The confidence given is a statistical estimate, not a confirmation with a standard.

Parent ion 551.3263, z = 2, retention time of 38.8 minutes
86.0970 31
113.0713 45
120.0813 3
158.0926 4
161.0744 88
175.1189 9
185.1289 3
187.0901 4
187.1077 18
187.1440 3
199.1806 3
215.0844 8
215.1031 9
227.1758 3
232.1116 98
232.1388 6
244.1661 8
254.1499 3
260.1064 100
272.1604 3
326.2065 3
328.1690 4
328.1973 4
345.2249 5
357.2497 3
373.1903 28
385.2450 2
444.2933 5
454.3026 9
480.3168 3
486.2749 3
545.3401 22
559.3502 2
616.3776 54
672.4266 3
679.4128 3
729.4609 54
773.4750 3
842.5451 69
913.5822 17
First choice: [+57.0215]-MALLATVLGR
Estimated probability: 80%
Next best: M[+57.0215]ALLATVLGR (10%)
The site of the modification is ambiguous.
Observed mass: 1100.638 Da
Peak identities for the leading candidate:
  260.11 b2
  232.11 a2
  161.07 a1
  842.55 y8
  729.46 y7
  616.38 y6
  86.10 L/I immonium
  373.19 b3
  545.34 y5
  913.58 y9
  175.12 y1
  232.14 y2
  444.29 y4
  345.22 y3
  158.09 y1-NH3
  328.20 y3-NH3
  254.15 int ATV-H2O
  199.18 int LL-CO
  227.18 int LL
  185.13 int AL
  486.27 b4
  272.16 int ATV
  385.25 int LATV

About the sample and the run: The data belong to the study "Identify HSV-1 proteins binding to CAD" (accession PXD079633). Sample source (organism): Homo sapiens. The study asks which herpes simplex virus 1 proteins bind the host enzyme CAD, which HSV-1 activates to drive pyrimidine synthesis and RelA deamidation. HEK293T cells expressing Flag-tagged CAD were infected with HSV-1, and CAD complexes were pulled down with anti-Flag beads (IgG beads as control) for LC-MS/MS identification of interacting proteins. Sample conditions: strain: HEK293T; material: cell lysate; genotype: overexpression of Flag-tagged CAD; treatment: HSV-1 infection. Enzyme used for proteolysis: trypsin. Peptides were fragmented with HCD and the spectra were recorded on Q Exactive.